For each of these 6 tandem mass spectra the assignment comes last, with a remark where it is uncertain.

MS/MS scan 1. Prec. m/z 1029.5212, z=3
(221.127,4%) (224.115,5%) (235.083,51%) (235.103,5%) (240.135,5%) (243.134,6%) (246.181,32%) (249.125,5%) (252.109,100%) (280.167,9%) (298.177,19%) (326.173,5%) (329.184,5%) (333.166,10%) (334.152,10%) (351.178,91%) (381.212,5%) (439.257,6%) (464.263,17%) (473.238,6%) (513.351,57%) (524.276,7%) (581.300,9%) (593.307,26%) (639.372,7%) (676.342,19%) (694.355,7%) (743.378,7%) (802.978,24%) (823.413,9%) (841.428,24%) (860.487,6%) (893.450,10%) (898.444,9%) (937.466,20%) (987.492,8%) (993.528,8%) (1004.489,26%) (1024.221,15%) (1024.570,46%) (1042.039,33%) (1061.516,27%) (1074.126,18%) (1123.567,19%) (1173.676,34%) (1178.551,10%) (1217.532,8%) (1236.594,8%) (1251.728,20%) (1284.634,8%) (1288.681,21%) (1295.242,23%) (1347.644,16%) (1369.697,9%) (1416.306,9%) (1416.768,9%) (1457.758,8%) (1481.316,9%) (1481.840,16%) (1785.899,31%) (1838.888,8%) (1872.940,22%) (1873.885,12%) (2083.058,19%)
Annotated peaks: y2 at 246.181; y4 at 524.276; y10 at 1347.644; y14 at 1785.899; y14++ at 893.450; y15 at 1872.940; y17 at 2083.058; y17++ at 1042.039; y18++ at 1123.567; b2 at 252.109; b3 at 351.178; b4 at 464.263; b5 at 593.307; b6 at 694.355; b7 at 841.428; b8 at 1004.489; y9-NH3 at 1217.532; b2-NH3 at 235.083; b3-H2O at 333.166; b3-NH3 at 334.152; b6-H2O at 676.342; b7-H2O at 823.413; b11-NH3 at 1284.634; a2 at 224.115; int TF-CO at 221.127; int LE at 243.134; int TF at 249.125; int PIS-H2O at 280.167; int PIS at 298.177; int PIID at 439.257
Best candidate: NHVLETFYPISPIIDLH(+57.02)EC(+57.02)NIYDVK
Certainty: 0.45
Also possible: NHVLETFYPISPIIDLHE(+57.02)C(+57.02)NIYDVK, 0.15; NHVLETFYPISPIIDLHEC(+57.02)NIYD(+57.02)VK, 0.10

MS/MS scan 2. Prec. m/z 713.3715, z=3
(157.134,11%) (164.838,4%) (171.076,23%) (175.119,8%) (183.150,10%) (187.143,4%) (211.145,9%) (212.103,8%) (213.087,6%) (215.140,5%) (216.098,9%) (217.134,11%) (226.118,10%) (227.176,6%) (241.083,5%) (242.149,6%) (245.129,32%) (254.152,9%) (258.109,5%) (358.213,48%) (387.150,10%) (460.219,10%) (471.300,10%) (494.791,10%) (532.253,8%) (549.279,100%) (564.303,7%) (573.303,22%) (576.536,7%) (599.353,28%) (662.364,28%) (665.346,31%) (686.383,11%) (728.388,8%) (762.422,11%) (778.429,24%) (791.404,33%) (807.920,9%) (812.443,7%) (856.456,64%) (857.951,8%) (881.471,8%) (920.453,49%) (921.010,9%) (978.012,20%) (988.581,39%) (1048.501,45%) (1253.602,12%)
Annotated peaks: y1 at 175.119; y4 at 549.279; y5 at 662.364; y6 at 791.404; y7 at 920.453; y8 at 1048.501; b2 at 216.098; b4 at 460.219; b5 at 573.303; b6 at 686.383; y4-NH3 at 532.253; int PFL at 358.213; int QEE at 387.150; int PFLL at 471.300; int PFLLQ at 599.353; int PFLLQY at 762.422
Best candidate: (+57.02)-ASPFLLQYIQEEIPNYR
Certainty: 0.70
Also possible: none found

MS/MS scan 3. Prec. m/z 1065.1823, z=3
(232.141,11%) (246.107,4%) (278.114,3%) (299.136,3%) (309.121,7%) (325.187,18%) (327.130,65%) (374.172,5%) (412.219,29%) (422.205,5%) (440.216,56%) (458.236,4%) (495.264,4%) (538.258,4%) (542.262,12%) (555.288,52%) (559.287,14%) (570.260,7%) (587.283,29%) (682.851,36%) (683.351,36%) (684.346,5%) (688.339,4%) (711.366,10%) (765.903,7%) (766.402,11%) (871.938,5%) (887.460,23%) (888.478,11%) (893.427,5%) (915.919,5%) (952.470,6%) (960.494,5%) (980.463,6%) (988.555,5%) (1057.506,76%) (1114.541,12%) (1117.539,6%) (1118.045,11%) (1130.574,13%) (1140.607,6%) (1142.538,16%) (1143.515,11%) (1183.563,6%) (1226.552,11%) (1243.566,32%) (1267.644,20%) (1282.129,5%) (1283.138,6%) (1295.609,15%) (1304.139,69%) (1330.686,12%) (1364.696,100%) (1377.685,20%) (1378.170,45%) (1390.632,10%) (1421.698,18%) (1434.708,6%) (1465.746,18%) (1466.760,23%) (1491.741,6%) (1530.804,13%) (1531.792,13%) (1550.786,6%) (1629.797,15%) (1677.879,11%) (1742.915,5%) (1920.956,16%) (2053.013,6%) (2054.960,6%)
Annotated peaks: y2 at 232.141; y4 at 458.236; y5 at 555.288; y6 at 683.351; y9 at 1057.506; y11 at 1267.644; y12 at 1364.696; y12++ at 682.851; y13 at 1465.746; y22++ at 1304.139; b3 at 327.130; b4 at 440.216; b5 at 587.283; y5-NH3 at 538.258; y17-NH3++ at 980.463; b3-H2O at 309.121; b4-H2O at 422.205; b5-NH3 at 570.260; a3 at 299.136; a4 at 412.219; a5 at 559.287; int NY at 278.114; int PNL at 325.187; int PFE at 374.172; y13 iso1 at 1466.760
Best candidate: DPNLFPFEKEGPH(+57.02)YTPPIPNYQPPEGR
Certainty: 0.30
Also possible: DPNLFPFEK(+57.02)EGPHYTPPIPNYQPPEGR, 0.25; DPNLFPFEKE(+57.02)GPHYTPPIPNYQPPEGR, 0.10

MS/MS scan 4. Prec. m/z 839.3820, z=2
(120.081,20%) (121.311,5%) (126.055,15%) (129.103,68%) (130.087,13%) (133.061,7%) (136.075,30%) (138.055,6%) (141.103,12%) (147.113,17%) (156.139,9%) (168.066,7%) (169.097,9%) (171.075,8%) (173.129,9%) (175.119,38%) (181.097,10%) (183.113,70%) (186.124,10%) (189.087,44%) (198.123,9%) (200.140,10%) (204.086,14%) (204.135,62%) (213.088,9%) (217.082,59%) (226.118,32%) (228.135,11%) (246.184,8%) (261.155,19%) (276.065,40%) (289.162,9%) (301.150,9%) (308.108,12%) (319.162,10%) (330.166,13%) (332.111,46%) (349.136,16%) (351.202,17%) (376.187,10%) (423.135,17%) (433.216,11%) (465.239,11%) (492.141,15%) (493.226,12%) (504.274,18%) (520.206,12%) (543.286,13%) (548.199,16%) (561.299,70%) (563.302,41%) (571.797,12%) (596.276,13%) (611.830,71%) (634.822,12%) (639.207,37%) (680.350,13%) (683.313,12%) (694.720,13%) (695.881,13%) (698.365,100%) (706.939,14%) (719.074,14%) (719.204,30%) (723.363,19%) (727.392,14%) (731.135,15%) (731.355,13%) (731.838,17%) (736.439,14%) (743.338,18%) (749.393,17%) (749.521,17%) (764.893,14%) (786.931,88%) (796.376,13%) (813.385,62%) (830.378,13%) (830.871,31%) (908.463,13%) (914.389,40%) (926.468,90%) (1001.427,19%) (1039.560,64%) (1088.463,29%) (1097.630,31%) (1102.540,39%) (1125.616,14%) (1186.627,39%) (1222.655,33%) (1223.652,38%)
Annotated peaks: y1 at 147.113; y2 at 204.135; y3 at 319.162; y4 at 504.274; y5 at 561.299; y6 at 698.365; y7 at 813.385; y8 at 926.468; y9 at 1039.560; y10 at 1186.627; y12++ at 731.355; b2 at 217.082; b3 at 332.111; b4 at 492.141; b5 at 639.207; y1-H2O at 129.103; y1-NH3 at 130.087; y2-H2O at 186.124; y3-H2O at 301.150; y5-H2O at 543.286; y6-H2O at 680.350; y8-H2O at 908.463; a2 at 189.087; precursor-H2O++ at 830.378; precursor-NH3++ at 830.871; int DC(+57.02)F at 423.135; immonium F at 120.081
Best candidate: SEDC(+57.02)FILDHGK(+57.02)DGK
Certainty: 0.60
Also possible: SEDC(+57.02)FILDH(+57.02)GKDGK, 0.05; SEDC(+57.02)FILDHGKD(+57.02)GK, 0.05

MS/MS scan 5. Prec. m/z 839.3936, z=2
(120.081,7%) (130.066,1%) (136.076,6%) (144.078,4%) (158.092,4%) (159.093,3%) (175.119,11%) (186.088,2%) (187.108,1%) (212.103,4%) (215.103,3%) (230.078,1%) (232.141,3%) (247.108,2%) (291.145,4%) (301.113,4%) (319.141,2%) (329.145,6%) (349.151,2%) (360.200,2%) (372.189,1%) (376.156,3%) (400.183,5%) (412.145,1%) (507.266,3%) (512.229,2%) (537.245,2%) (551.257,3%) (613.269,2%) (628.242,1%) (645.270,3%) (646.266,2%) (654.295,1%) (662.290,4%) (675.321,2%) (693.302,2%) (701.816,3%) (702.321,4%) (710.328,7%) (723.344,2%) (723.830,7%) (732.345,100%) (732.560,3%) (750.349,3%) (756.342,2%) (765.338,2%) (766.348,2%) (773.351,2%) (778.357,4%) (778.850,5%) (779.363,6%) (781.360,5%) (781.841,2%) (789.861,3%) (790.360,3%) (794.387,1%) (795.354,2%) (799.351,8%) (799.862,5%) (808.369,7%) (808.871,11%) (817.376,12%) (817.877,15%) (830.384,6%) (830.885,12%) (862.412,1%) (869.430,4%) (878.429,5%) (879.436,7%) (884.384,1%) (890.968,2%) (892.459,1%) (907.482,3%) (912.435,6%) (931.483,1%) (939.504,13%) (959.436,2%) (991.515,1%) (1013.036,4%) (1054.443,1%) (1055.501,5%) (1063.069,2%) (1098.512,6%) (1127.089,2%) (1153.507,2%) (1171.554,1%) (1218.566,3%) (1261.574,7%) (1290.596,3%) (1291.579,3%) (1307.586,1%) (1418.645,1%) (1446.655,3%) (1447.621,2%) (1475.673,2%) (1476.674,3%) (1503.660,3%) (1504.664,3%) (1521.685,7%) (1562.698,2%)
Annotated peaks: -
Best candidate: not identified

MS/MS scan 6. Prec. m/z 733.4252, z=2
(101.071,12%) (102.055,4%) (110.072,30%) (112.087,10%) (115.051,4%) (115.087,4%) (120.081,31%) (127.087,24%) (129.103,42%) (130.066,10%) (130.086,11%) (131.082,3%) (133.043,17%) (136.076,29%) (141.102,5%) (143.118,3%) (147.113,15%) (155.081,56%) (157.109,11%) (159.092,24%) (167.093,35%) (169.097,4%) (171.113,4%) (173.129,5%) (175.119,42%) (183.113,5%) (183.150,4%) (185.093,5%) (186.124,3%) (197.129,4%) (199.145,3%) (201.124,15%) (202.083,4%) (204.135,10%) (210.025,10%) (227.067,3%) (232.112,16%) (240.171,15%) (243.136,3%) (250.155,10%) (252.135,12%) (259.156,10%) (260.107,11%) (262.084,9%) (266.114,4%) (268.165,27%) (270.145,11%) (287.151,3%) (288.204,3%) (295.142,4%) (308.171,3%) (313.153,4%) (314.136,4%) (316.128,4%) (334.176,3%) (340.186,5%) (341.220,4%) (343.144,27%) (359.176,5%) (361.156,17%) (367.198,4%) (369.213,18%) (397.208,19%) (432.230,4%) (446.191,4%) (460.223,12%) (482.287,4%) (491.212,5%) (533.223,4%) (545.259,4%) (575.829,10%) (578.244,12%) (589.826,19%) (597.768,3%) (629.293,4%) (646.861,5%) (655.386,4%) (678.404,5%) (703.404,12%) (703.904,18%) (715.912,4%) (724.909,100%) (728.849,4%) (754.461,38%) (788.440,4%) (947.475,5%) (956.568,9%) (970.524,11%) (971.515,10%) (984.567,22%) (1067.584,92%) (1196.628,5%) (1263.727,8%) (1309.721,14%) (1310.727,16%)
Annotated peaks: y1 at 175.119; y2 at 288.204; y3 at 482.287; y5 at 678.404; y11 at 1309.721; b3 at 432.230; b7 at 788.440; b9 at 984.567; b10++ at 589.826; y1-H2O at 157.109; y11-NH3++ at 646.861; b2-NH3 at 287.151; a9 at 956.568; precursor-NH3++ at 724.909; immonium Q at 101.071; immonium H at 110.072; immonium R-NH3 at 112.087; immonium F at 120.081; y11 iso1 at 1310.727
Best candidate: RFQGVSLPVH(+57.02)LR
Certainty: 0.50
Also possible: none found

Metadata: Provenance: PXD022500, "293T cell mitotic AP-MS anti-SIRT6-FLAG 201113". Organism: Homo sapiens. Sample details: strain: HEK293T; material: cells; treatment: paclitaxel (mitotic arrest); time: mitosis; medium: DMEM with 10% fetal bovine serum; extract: anti-FLAG immunoprecipitation, in-gel digest. Digestion: trypsin. Data were collected with HCD fragmentation on Q Exactive HF.